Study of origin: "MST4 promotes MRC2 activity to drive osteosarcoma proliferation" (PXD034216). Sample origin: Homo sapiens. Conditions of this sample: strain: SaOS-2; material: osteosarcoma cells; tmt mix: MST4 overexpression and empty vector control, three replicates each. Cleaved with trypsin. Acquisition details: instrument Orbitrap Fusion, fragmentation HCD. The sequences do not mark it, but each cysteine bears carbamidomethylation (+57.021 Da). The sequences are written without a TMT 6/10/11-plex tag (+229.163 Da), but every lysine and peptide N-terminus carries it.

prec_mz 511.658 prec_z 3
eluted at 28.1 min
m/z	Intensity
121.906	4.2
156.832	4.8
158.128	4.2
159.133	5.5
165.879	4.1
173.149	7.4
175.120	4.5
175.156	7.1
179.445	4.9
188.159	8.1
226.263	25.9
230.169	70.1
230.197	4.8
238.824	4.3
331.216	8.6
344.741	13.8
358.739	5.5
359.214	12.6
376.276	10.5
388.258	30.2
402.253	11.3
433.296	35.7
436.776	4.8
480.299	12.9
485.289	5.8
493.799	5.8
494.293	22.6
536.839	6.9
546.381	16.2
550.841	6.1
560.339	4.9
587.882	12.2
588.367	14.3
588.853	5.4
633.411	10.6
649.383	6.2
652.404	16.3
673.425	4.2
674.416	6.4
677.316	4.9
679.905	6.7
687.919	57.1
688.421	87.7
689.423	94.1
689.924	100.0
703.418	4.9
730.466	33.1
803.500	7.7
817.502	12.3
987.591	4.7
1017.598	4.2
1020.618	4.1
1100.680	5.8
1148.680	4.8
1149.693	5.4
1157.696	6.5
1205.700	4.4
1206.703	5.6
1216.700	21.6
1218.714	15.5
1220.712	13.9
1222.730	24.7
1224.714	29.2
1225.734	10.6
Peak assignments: cleaved tag at 230.169, a1 at 331.216, b2++ at 358.739, b1 at 359.214, y1 at 376.276, b3++ at 402.253, y2 at 433.296, b5-H2O++ at 485.289, b5++ at 494.293, y3 at 546.381, b6++ at 550.841, y7++ at 587.882, y4 at 633.411, y5 at 730.466, b3 at 803.500, y6 at 817.502, b5 at 987.591, b6 at 1100.680, b7 at 1157.696
Leading candidate: EKSPSLGK
Reliability: confident
Also possible: none
Modified residues: only the fixed ones; Theoretical neutral mass: 1531.9542 Da; Share of listed intensity explained: 29%; Backbone bonds with an ion: 7 of 7; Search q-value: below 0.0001; Protein match: Ribosomal L1 domain-containing protein 1 (RSL1D1, O76021); Location: 441-448; Protein's organism: Homo sapiens; Neutral mass: 1531.952 Da